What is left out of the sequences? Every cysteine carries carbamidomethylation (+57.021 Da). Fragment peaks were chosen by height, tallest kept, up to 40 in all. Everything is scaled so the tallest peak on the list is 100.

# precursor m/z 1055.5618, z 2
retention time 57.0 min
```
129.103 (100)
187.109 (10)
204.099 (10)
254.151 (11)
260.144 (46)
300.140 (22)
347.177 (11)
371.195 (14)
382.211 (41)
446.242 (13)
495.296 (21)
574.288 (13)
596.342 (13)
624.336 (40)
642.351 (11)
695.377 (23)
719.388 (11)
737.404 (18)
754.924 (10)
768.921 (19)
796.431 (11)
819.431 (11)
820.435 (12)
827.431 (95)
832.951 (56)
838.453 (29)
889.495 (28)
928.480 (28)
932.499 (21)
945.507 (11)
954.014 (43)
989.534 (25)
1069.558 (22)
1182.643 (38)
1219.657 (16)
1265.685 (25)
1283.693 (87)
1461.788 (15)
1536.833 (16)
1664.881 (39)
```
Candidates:
1. VSMKPEFLHLTPGVQLEAGG (confidence 99%)
Calculated mass: 2109.0929 Da
Mass error: +7.7 ppm
From protein: Uridine 5'-monophosphate synthase (UMPS, P11172)
Position in protein: 406-425
Neutral mass: 2109.109 Da
Fragment assignments: 187.11 (b2), 204.10 (y3), 254.15 (int. PGV), 260.14 (int. MK), 300.14 (b3-H2O), 347.18 (int. SMK), 371.20 (int. QLE), 382.21 (int. PGVQ), 446.24 (b4), 495.30 (int. PGVQL), 574.29 (y6), 624.34 (int. PGVQLE), 642.35 (b11++), 719.39 (b13++), 737.40 (int. PEFLHL), 768.92 (b14++), 827.43 (y9), 832.95 (b15++), 889.50 (b16++), 928.48 (y10), 932.50 (b8), 945.51 (b17-NH3++), 954.01 (b17++), 989.53 (b18++), 1069.56 (b9), 1182.64 (b10), 1265.69 (b11-H2O), 1283.69 (b11), 1536.83 (b14), 1664.88 (b15)

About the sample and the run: The sample was obtained from Homo sapiens. Fragmentation by HCD.